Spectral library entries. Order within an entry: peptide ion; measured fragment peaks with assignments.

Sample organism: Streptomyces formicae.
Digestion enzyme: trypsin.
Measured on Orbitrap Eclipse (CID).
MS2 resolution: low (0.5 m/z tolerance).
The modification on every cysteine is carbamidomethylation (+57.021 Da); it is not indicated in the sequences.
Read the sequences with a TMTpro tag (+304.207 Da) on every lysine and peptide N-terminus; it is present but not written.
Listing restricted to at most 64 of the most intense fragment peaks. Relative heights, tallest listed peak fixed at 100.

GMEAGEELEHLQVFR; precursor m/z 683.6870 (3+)
318.14|11
451.29|100
452.33|20
518.29|23
549.27|27 y4+
550.19|9 y4+ iso1
560.84|9
567.83|92
585.21|12
585.72|22 y9++
610.41|13
622.37|14 b3+
624.30|71
631.30|17
633.71|11
634.59|23
635.36|22
637.43|57
638.39|29
641.84|17
642.20|18
642.50|12
642.86|10
643.39|10
657.80|10
662.28|35 y5+
665.85|12
671.88|11
674.84|51
694.38|23 b10++
706.26|13
706.76|26
742.78|10
743.81|11
750.41|14 b5+
750.89|11 b11++
751.41|9
766.45|21
767.39|12
783.43|9
785.83|14
799.34|42 y6+
799.81|47
800.30|27
814.80|9 b12++
815.25|17
864.38|12 b13++
865.50|8
879.37|23 b6+
928.40|20 y7+
930.51|16
937.86|10 b14++
944.94|11
946.85|12
947.41|13
948.10|10
1008.52|15 b7+
1121.51|9 b8+
1134.65|10
1169.49|14
1170.53|16 y9+
1250.50|12 b9+
1411.66|10
1413.65|9
Conf.: 99%

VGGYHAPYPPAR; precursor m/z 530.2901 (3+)
299.67|5
336.74|3
350.64|7 y6++
386.19|6 y7++
395.76|10
396.38|5
409.71|87 b5++
410.23|39
410.73|7
431.22|4
440.20|9 y4+
441.13|4
444.80|5
445.23|100 b6++
445.75|81
446.29|10
451.32|21
454.62|4
482.67|4
487.68|4
495.27|4
495.64|29
496.00|20
496.69|20
497.26|7
499.94|6
504.14|5
504.56|36
508.10|3
515.28|3
516.71|3
518.56|26
519.02|26
519.65|3
521.74|5
524.64|55 prec-H2O+++
525.33|3
561.23|16
561.74|7
570.29|6
570.69|5
575.25|6 b8++
575.78|4
598.33|13
622.70|5
643.92|6
681.34|20 b4+
682.30|10 b4+ iso1
700.31|85 y6+
701.34|60
702.34|11
708.32|6
715.30|8
715.85|5
716.44|6
716.86|4
717.30|9
717.83|8
718.27|5
771.41|19 y7+
772.44|11 y7+ iso1
818.46|5 b5+
819.39|3
889.49|3 b6+
Conf.: 99%